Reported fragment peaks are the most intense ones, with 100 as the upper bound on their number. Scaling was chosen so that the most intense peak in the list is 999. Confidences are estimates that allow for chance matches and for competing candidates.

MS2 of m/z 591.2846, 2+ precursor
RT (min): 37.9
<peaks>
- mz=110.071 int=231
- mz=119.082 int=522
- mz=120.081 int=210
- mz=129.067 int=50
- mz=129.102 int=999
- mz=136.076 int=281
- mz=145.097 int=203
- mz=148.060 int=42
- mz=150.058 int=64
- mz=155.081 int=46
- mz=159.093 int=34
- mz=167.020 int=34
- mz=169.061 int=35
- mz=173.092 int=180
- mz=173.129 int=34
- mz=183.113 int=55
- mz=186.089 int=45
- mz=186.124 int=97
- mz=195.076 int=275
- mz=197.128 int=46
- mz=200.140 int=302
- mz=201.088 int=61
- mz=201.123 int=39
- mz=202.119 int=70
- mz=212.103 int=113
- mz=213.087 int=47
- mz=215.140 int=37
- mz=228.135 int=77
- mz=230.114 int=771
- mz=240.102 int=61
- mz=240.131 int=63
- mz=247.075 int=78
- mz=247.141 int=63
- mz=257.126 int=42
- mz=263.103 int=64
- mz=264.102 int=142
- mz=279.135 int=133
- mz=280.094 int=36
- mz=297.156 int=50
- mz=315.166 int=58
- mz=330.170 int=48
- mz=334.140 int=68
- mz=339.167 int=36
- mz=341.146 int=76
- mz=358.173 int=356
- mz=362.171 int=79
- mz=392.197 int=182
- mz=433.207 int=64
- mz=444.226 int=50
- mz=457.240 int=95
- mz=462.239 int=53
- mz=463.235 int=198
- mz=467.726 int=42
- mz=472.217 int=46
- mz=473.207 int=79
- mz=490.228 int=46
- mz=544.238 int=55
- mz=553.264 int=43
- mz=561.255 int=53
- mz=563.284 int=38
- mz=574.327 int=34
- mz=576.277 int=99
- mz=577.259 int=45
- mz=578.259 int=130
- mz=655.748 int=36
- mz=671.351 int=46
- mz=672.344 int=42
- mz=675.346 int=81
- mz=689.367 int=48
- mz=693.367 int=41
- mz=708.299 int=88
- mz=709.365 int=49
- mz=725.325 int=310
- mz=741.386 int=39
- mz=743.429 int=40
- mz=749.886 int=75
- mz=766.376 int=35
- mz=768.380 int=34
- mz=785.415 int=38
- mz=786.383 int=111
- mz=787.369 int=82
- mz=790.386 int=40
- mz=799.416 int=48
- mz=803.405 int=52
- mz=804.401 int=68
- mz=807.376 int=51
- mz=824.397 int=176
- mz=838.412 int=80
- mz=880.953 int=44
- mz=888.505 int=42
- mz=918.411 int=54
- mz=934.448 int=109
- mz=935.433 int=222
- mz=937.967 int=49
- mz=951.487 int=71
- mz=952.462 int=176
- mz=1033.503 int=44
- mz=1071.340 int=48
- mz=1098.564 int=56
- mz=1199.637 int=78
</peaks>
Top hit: TQQVFDAKNM (confident, 99%)
PTMs: none; Molecular formula: C50H80N14O17S; Matched intensity: 38%; Backbone bonds with an ion: 8 of 9; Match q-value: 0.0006; From protein: Tubulin beta chain (TUBB, P07437); Position in protein: 290-299; Species: Homo sapiens; Measured neutral mass: 1180.555 Da; Residues the ladder does not order: T1-Q2
Ions assigned: [(120.08, "F immonium"), (150.06, "y1"), (202.12, "a2"), (212.10, "b2-H2O"), (213.09, "b2-NH3"), (230.11, "b2"), (247.08, "y2-NH3"), (264.10, "y2"), (315.17, "internal-DAK"), (334.14, "internal-FDA"), (341.15, "b3-NH3"), (358.17, "b3"), (362.17, "internal-VFD"), (392.20, "y3"), (433.21, "internal-VFDA"), (457.24, "b4"), (463.24, "y4"), (467.73, "y8-H2O 2+"), (490.23, "internal-QVFD"), (578.26, "y5"), (708.30, "y6-NH3"), (725.33, "y6"), (807.38, "y7-NH3"), (824.40, "y7"), (934.45, "y8-H2O"), (935.43, "y8-NH3"), (952.46, "y8")]

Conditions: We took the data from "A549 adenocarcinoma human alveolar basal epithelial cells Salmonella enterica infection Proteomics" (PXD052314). The study covers Escherichia coli and Homo sapiens. Digestion enzyme: none used. Acquisition: HCD on Orbitrap Exploris 480.